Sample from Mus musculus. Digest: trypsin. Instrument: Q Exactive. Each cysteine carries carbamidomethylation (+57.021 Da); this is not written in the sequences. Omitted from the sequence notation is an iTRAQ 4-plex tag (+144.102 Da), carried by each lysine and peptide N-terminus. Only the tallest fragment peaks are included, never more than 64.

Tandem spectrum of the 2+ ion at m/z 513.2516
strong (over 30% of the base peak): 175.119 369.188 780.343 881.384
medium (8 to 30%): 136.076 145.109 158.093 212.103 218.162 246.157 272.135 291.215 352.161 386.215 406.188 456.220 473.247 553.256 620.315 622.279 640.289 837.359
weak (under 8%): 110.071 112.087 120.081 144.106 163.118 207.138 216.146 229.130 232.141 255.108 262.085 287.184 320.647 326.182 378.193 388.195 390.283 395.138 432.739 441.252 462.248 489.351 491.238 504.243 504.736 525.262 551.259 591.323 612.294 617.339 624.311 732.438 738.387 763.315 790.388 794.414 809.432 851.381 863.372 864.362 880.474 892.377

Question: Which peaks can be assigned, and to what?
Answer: 112.09 imm. R-NH3, 120.08 imm. F, 145.11 whole tag, 158.09 y1-NH3, 175.12 y1, 212.10 PN internal, 218.16 a1, 246.16 b1, 272.14 y2-NH3, 369.19 y3-NH3, 378.19 a2, 386.22 y3, 395.14 CFS internal, 406.19 b2, 456.22 y4-NH3, 473.25 y4, 504.24 parent-H2O++, 504.74 parent-NH3++, 525.26 a3, 553.26 b3, 612.29 a4, 620.32 y5, 622.28 b4-H2O, 640.29 b4, 763.32 y6-NH3, 780.34 y6, 851.38 b6

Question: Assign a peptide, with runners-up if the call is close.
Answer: TCFSPNR
Confidence: high, 95%

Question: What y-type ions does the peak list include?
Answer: y1, y3, y4, y5 and y6.

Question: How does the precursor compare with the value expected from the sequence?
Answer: The theoretical value, m/z 513.2514, yields a relative error of +0.4 ppm.

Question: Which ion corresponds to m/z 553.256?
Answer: m/z 553.256 = b3; the first 3 residues (TCF), charge 1+.

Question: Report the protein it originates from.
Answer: Eukaryotic translation initiation factor 3 subunit F (Eif3f, Q9DCH4), residues 259 to 265.